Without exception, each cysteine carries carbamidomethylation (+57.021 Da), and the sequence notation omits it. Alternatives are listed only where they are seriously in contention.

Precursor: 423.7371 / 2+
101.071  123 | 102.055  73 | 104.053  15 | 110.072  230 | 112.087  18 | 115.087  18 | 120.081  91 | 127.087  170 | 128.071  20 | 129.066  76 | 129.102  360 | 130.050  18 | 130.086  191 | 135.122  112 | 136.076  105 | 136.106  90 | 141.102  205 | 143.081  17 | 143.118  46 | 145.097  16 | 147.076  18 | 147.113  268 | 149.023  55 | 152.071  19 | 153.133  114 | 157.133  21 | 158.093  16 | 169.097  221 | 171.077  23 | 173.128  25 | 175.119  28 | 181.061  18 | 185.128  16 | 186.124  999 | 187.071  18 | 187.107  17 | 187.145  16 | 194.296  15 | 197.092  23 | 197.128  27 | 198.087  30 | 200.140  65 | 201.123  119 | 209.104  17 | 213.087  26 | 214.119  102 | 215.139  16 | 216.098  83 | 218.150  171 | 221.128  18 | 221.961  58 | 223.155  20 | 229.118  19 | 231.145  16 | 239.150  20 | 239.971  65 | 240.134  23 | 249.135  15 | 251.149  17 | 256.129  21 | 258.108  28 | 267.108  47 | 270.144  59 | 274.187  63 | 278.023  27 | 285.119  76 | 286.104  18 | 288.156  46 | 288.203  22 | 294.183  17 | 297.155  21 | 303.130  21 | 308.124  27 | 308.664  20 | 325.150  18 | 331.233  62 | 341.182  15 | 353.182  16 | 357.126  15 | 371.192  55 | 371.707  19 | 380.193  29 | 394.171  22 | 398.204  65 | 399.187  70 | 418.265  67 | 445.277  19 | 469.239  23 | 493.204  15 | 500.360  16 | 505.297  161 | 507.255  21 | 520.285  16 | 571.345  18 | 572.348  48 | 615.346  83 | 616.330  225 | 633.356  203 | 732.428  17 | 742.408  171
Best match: NVQSSLAK
Certainty: firm, 99%
Molecular formula: C35H63N11O13; Monoisotopic mass: 845.4607 Da; Precursor error: -1.2 ppm; Bonds covered: 7 of 7; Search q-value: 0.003; Order not shown by the fragments: none
Annotation:
- 147.11: y1+
- 218.15: y2+
- 331.23: y3+
- 418.27: y4+
- 505.30: y5+
- 633.36: y6+
- 732.43: y7+
- 214.12: b2+
- 129.10: y1-H2O+
- 130.09: y1-NH3+
- 200.14: y2-H2O+
- 201.12: y2-NH3+
- 615.35: y6-H2O+
- 616.33: y6-NH3+
- 197.09: b2-NH3+
- 325.15: b3-NH3+
- 186.12: a2+
- 270.14: SSL-H2O internal
- 285.12: QSS-H2O internal
- 288.16: SSL internal
- 303.13: QSS internal
- 101.07: Q immonium

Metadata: Source organism: Mus musculus. Recorded for this sample: treatment: germ-free. The protease here was trypsin. Precursor fragmentation: HCD.